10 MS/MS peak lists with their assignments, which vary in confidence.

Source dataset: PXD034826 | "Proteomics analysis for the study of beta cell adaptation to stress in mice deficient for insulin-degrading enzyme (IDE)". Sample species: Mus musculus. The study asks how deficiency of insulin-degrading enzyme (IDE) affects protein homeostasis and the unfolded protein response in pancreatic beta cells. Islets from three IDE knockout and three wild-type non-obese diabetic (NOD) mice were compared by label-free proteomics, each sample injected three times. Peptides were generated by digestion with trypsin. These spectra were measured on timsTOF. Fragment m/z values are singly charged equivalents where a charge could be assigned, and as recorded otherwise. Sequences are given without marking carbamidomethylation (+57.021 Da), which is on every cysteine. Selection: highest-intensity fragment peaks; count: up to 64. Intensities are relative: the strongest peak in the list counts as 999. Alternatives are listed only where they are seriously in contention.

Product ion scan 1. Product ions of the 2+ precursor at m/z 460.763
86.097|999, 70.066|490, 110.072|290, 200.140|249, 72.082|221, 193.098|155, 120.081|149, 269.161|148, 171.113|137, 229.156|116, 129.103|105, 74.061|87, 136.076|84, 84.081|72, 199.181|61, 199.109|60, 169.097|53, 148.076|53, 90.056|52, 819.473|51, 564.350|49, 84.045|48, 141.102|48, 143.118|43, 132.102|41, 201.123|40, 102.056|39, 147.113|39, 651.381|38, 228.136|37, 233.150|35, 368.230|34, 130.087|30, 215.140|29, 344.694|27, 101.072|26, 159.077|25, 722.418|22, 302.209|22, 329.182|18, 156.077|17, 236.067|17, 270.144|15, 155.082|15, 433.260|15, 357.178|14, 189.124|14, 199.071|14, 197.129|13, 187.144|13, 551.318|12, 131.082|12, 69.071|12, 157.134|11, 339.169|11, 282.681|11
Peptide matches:
#1 TPASPVVHI: 0.90
Explained peaks: 70.07 is immonium P | 72.08 is immonium V | 74.06 is a1 | 86.10 is immonium L/I | 110.07 is immonium H | 131.08 is AS-CO internal | 132.10 is y1 | 141.10 is PA-CO internal | 159.08 is AS internal | 169.10 is PA internal | 171.11 is a2 | 197.13 is PV internal | 199.11 is b2 | 269.16 is y2 | 270.14 is b3 | 282.68 is y5^2 | 329.18 is a4 | 339.17 is b4-H2O | 357.18 is b4 | 368.23 is y3 | 551.32 is PASPVV internal | 564.35 is y5 | 651.38 is y6 | 722.42 is y7 | 819.47 is y8

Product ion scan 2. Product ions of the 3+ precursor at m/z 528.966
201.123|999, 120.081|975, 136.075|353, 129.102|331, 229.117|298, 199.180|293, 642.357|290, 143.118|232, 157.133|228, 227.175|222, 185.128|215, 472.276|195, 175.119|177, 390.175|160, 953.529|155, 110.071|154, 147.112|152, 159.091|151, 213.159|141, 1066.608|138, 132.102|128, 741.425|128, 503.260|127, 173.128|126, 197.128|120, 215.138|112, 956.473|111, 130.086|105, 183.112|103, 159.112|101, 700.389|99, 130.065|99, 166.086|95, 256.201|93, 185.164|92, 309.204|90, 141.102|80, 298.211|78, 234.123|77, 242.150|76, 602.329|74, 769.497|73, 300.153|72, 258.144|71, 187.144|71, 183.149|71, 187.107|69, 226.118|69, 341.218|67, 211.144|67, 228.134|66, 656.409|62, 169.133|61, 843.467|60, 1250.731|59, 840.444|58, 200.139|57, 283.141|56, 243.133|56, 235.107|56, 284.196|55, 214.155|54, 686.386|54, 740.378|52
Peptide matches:
#1 NFQIVQLVIPQER as its M+1 isotope: 0.55
#2 NFQIVQ[+0.9840]LVIPQER: 0.05
Explained peaks for the first candidate: 120.08 is immonium F | 175.12 is y1 | 234.12 is a2 | 341.22 is QIV internal | 390.18 is b3 | 503.26 is b4 | 602.33 is b5 | 642.36 is y5 | 741.43 is y6 | 843.47 is b7

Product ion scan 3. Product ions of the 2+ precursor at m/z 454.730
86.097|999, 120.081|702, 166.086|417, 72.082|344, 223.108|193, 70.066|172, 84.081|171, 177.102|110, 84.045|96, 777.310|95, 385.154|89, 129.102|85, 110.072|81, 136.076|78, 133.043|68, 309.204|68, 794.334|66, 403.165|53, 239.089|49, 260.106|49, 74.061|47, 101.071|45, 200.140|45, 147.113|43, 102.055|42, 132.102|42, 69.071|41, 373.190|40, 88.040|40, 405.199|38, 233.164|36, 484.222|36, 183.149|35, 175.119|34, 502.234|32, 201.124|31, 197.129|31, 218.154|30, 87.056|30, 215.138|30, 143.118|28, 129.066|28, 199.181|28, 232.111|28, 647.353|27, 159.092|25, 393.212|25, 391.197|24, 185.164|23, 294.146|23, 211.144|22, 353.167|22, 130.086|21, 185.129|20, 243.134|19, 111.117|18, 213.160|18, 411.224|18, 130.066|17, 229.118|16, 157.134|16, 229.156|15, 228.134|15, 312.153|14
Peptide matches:
#1 EICVLAGF: 0.98
Explained peaks: 72.08 is immonium V | 84.05 is immonium E-H2O | 86.10 is immonium L/I | 101.07 is AG-CO internal | 102.06 is a1 | 120.08 is immonium F | 129.07 is AG internal | 133.04 is immonium C(cam) | 157.13 is LA-CO internal | 166.09 is y1 | 185.13 is LA internal | 185.16 is VL-CO internal | 213.16 is VL internal | 215.14 is a2 | 223.11 is y2 | 232.11 is CV-CO internal | 243.13 is b2 | 260.11 is CV internal | 294.15 is y3 | 373.19 is ICV internal | 385.15 is b3-H2O | 403.17 is b3 | 484.22 is b4-H2O | 502.23 is b4

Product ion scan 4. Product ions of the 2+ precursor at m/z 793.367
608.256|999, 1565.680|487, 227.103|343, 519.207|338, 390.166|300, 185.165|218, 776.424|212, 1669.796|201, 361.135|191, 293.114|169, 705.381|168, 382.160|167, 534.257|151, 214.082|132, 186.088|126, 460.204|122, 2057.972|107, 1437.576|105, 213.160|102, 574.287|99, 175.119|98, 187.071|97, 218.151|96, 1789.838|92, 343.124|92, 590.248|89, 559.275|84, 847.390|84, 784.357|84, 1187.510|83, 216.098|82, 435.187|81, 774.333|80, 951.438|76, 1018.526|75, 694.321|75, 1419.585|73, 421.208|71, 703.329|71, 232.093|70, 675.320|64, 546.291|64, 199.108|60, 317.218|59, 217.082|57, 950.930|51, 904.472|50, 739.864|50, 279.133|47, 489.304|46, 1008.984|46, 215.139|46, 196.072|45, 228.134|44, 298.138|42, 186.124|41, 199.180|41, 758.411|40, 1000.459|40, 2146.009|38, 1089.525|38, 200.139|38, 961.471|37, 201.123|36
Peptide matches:
#1 HAGACANQASETAVAK: 0.85
Explained peaks: 200.14 is y2-H2O | 201.12 is y2-NH3 | 218.15 is y2 | 317.22 is y3 | 489.30 is y5 | 705.38 is y7 | 758.41 is y8-H2O | 776.42 is y8 | 784.36 is precursor-H2O^2 | 904.47 is y9 | 1018.53 is y10

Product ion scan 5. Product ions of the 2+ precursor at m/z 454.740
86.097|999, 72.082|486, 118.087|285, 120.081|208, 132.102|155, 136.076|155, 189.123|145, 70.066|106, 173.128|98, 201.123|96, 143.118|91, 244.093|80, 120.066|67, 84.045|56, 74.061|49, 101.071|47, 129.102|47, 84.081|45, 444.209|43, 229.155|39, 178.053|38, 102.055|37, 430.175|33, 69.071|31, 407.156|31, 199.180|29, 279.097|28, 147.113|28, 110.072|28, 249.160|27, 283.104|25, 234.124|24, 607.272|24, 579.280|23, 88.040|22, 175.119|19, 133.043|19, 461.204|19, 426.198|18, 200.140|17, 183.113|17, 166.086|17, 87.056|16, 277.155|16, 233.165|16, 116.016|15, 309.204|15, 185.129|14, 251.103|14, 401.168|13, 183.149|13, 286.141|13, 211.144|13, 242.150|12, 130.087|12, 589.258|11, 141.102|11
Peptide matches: no confident match

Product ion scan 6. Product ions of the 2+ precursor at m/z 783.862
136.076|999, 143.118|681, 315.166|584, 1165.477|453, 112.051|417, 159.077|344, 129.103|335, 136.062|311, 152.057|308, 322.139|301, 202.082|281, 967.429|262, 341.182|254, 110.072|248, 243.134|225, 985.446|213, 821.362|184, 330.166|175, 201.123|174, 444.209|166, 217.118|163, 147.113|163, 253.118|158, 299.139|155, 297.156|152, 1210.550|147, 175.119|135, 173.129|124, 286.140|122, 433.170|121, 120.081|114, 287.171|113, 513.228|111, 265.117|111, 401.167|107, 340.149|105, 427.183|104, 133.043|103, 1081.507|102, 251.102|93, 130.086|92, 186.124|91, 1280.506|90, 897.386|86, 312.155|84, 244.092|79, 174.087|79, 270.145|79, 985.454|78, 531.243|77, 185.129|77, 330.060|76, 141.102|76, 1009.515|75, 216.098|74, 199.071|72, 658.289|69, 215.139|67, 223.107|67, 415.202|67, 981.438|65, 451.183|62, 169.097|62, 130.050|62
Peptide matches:
#1 QGTFHSQQALEYGT: 0.60
Explained peaks: 110.07 is immonium H | 120.08 is immonium F | 136.08 is immonium Y | 159.08 is y2-H2O | 322.14 is y3-H2O | 340.15 is y3 | 451.18 is y4-H2O | 658.29 is b6 | 897.39 is b8-NH3 | 967.43 is b9-H2O | 985.45 is b9 | 1081.51 is b10-NH3 | 1210.55 is b11-NH3

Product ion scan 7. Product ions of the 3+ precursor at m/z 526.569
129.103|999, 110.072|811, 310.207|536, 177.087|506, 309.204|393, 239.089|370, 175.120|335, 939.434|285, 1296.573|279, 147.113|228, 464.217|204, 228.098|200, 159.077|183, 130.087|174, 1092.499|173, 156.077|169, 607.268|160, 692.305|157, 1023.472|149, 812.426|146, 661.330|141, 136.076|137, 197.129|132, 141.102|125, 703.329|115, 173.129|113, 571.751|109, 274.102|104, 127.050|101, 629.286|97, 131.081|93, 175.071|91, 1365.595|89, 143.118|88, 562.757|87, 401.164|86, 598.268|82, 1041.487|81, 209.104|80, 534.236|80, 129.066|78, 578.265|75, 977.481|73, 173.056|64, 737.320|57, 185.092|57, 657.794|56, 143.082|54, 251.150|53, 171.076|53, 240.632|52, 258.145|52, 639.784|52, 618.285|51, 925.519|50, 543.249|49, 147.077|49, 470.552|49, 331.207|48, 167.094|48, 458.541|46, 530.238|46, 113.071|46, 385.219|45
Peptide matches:
#1 GDTPGHATPGHGGATSSA: 0.90
Explained peaks: 110.07 is immonium H | 159.08 is y2-H2O | 173.06 is b2 | 177.09 is y2 | 274.10 is b3 | 534.24 is b12-H2O^2 | 571.75 is b13^2 | 598.27 is b14-H2O^2 | 607.27 is b14^2 | 657.79 is b15^2 | 692.31 is b16-H2O^2 | 703.33 is y16^2 | 737.32 is b8 | 1296.57 is b15-H2O

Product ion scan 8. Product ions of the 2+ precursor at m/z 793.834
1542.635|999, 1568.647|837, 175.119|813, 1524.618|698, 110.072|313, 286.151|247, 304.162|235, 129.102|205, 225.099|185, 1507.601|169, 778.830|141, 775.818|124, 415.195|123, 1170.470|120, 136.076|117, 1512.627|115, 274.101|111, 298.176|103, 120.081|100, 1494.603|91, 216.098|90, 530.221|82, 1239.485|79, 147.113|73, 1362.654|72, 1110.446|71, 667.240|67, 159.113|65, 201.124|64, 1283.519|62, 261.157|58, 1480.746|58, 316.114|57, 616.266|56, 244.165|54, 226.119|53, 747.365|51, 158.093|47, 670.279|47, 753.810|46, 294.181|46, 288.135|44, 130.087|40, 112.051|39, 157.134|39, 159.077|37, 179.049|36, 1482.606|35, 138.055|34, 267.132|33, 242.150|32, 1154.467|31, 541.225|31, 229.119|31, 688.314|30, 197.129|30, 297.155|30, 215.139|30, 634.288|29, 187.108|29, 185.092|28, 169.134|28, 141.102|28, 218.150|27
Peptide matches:
#1 SVTEQGAELSNEER with a calcium ion in place of two protons (+37.947 Da) (unlocalised): 0.30
Explained peaks: 158.09 is y1-NH3 | 159.11 is a2 | 175.12 is y1 | 187.11 is b2 | 286.15 is y2-H2O | 304.16 is y2 | 415.20 is y3-H2O | 530.22 is y4-NH3 | 616.27 is y5-H2O | 634.29 is y5 | 747.37 is y6 | 1154.47 is b11 | 1283.52 is b12 | 1482.61 is y13-NH3

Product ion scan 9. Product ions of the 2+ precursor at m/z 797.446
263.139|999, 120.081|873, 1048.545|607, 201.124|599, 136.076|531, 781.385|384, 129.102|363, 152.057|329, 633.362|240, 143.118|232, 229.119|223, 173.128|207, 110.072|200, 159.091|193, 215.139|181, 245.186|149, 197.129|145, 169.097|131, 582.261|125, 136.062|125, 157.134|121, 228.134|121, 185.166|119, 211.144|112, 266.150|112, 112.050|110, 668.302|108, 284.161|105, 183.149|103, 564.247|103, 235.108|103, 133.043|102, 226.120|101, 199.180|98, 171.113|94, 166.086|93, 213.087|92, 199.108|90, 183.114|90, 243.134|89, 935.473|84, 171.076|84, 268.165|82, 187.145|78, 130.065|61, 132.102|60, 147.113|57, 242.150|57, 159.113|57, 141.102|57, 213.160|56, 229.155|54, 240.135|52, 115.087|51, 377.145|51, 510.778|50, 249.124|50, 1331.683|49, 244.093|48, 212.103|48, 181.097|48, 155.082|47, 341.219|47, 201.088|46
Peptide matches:
#1 DISTNHLPGLLTSLL: 0.99
Explained peaks: 110.07 is immonium H | 132.10 is y1 | 201.12 is a2 | 229.12 is b2 | 245.19 is y2 | 268.17 is LPG internal | 668.30 is b6 | 781.39 is b7 | 1048.55 is b10

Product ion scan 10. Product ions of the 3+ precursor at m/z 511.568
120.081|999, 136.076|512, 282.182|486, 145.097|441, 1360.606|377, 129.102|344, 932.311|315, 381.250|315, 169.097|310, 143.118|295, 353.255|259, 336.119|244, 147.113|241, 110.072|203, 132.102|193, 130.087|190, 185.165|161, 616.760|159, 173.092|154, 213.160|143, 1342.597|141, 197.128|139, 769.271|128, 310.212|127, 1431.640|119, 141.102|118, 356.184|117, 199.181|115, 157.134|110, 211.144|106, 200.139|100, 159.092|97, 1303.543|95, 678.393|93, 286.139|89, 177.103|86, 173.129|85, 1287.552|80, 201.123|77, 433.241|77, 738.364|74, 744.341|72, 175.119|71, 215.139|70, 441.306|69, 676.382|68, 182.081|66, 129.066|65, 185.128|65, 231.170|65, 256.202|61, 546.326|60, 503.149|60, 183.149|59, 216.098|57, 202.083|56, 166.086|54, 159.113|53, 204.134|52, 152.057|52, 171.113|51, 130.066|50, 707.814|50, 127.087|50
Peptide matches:
#1 TASNVEEAFINTAK + a calcium ion in place of two protons (+37.947 Da) (site open): 0.40
Explained peaks: 120.08 is immonium F | 129.10 is y1-H2O | 130.09 is y1-NH3 | 145.10 is a2 | 147.11 is y1 | 173.09 is b2 | 200.14 is y2-H2O | 201.12 is y2-NH3 | 433.24 is y4 | 546.33 is y5 | 707.81 is y13-NH3^2 | 769.27 is b7 | 1342.60 is y12-H2O | 1360.61 is y12 | 1431.64 is y13